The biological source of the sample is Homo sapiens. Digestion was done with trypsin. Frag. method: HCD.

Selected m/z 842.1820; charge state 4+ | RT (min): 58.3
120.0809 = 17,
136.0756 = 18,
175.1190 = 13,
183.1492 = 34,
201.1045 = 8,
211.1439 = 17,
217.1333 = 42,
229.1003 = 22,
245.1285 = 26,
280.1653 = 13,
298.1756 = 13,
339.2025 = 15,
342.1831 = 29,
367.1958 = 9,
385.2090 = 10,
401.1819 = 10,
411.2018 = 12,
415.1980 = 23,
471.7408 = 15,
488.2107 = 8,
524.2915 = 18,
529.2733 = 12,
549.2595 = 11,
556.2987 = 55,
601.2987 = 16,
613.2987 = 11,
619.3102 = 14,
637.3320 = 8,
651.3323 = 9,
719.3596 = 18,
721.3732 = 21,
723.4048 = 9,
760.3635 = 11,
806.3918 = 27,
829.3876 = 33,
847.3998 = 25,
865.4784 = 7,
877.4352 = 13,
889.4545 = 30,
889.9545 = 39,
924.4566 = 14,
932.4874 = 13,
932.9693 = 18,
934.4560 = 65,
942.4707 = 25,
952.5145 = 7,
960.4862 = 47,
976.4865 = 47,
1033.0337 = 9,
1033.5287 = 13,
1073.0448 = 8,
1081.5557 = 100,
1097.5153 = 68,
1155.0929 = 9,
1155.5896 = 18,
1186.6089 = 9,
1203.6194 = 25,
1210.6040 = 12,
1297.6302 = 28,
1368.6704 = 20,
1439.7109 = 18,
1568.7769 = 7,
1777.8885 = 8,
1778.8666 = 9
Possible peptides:
- PMLPSSFSLPFPISSPLQAASIYGASYPFHR (99%)
Modifications: none; Formula: C159H233N37O42S; Monoisotopic mass: 3364.6955 Da; Bonds covered: 23 of 30; Organism: Homo sapiens; Neutral mass: 3364.699 Da; Order taken from the database: P1-M2, P4-S6, P16-Q18, P28-H30
Annotation: {"immonium F": 120.0809, "immonium Y": 136.0756, "y1": 175.1190, "internal LP-CO": 183.1492, "a2": 201.1045, "internal LP": 211.1439, "internal PF-CO": 217.1333, "b2": 229.1003, "internal PF": 245.1285, "internal LPS-H2O": 280.1653, "internal LPS": 298.1756, "internal PLQ": 339.2025, "b3": 342.1831, "internal LPSS": 385.2090, "y9++": 549.2595, "y4": 556.2987, "b6": 613.2987, "internal PSSFSL": 619.3102, "y18+++": 651.3323, "y5": 719.3596, "y20+++": 721.3732, "b7": 760.3635, "y6": 806.3918, "b8-H2O": 829.3876, "b8": 847.3998, "y7": 877.4352, "y16++": 889.4545, "y16++ 13C": 889.9545, "y17-NH3++": 924.4566, "a9": 932.4874, "y17++": 932.9693, "y8": 934.4560, "b9-H2O": 942.4707, "b9": 960.4862, "y18++": 976.4865, "y19++": 1033.0337, "y19++ 13C": 1033.5287, "y20-NH3++": 1073.0448, "y20++": 1081.5557, "y9": 1097.5153, "y21++": 1155.0929, "y21++ 13C": 1155.5896, "b11-H2O": 1186.6089, "y22++": 1203.6194, "y10": 1210.6040, "y11": 1297.6302, "y12": 1368.6704, "y13": 1439.7109, "y16": 1777.8885}